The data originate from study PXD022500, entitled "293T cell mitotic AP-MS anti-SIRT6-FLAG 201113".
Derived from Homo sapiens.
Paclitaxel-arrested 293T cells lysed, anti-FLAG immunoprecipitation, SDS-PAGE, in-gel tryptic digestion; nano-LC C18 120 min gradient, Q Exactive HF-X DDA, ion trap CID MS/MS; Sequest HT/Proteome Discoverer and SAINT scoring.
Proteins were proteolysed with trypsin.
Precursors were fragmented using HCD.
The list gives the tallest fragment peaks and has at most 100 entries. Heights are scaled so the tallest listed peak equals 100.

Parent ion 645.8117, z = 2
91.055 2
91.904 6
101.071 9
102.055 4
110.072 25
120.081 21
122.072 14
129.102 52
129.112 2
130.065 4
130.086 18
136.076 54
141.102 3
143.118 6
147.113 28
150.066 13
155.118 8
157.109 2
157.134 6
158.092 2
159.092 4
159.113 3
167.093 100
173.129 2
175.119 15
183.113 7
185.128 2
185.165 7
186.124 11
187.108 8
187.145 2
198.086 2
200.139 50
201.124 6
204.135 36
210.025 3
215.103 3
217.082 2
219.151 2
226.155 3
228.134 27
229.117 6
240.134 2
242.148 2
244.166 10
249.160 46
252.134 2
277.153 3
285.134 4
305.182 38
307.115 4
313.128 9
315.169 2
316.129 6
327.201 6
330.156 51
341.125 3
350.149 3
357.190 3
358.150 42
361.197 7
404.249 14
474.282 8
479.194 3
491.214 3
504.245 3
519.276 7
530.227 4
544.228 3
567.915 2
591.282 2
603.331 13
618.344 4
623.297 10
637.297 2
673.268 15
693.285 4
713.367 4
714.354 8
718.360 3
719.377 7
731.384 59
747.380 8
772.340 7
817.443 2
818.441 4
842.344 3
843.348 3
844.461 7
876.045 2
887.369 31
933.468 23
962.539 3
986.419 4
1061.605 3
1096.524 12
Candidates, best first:
1. (+57.02)-HYWEVDVTGK (prob. 60%)
2. H(+57.02)YWEVDVTGK (prob. 30%)
The site of the modification is ambiguous.
Taxon: Homo sapiens
Interpreted peaks under the best match:
147.11 → y1
204.14 → y2
305.18 → y3
404.25 → y4
519.28 → y5
618.34 → y6
747.38 → y7
933.47 → y8
1096.52 → y9
358.15 → b2
544.23 → b3
673.27 → b4
772.34 → b5
887.37 → b6
129.10 → y1-18
130.09 → y1-17
186.12 → y2-18
187.11 → y2-17
167.09 → a1
330.16 → a2
637.30 → precursor-17^2+
173.13 → int VT-28
183.11 → int VT-18
201.12 → int VT
215.10 → int VD
229.12 → int EV
316.13 → int WE
350.15 → int YW
479.19 → int YWE
530.23 → int WEVD
102.06 → Imm-E
110.07 → Imm-H
136.08 → Imm-Y
159.09 → Imm-W